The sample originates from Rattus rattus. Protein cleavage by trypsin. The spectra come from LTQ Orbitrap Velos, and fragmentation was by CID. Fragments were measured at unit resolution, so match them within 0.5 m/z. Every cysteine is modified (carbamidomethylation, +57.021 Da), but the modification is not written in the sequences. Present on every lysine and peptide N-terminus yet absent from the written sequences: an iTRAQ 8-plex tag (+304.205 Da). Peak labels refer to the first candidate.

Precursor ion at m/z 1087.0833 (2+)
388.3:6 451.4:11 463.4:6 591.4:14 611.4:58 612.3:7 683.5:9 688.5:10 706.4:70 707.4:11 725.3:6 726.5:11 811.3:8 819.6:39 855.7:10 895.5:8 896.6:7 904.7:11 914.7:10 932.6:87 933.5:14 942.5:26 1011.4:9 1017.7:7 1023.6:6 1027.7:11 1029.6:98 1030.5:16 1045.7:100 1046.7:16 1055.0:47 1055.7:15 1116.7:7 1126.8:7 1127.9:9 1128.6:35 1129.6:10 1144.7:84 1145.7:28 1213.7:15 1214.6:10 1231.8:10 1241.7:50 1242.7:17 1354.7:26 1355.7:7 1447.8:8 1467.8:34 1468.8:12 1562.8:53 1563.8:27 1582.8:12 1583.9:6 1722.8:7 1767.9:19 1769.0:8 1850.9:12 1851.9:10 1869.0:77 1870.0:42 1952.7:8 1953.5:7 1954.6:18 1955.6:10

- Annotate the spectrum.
  - y1 +K, 451.4
- y2 +C, 611.4
- y3 +D, 726.5
- y5 +SE, 942.5
- y6 +S, 1029.6
- y7 +V, 1128.6
- y8 +L, 1241.7
- y9 +L, 1354.7
- y10 +L, 1467.8
- y11 +D, 1582.8
- y13 +GQ, 1767.9
- b2 +TG, 463.4
- b3 +Q, 591.4
- b4 +D, 706.4
- b5 +L, 819.6
- b6 +L, 932.6
- b7 +L, 1045.7
- b8 +V, 1144.7
- b9 +S, 1231.8
- b11 +SE, 1447.8
- b12 +D, 1562.8
- b13 +C, 1722.8
- y6-H2O, 1011.4
- y10-H2O^2, 725.3
- b4-H2O, 688.5
- b6-H2O, 914.7
- b7-H2O, 1027.7
- b8-H2O, 1126.8
- b9-H2O, 1213.7
- a6, 904.7
- a7, 1017.7
- a8, 1116.7
- y2 iso1, 612.3
- b4 iso1, 707.4
- b6 iso1, 933.5
- y6 iso1, 1030.5
- b7 iso1, 1046.7
- y7 iso1, 1129.6
- b8 iso1, 1145.7
- b9-H2O iso1, 1214.6
- y8 iso1, 1242.7
- y9 iso1, 1355.7
- y10 iso1, 1468.8
- b12 iso1, 1563.8
- y11 iso1, 1583.9
- y13 iso1, 1769.0

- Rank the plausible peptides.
  TGQDLLLVSSEDCK
Estimated confidence: 99%
Next best: none

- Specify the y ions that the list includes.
  y1, y2, y3, y5, y6, y7, y8, y9, y10, y11 and y13.

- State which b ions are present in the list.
  b2, b3, b4, b5, b6, b7, b8, b9, b11, b12 and b13.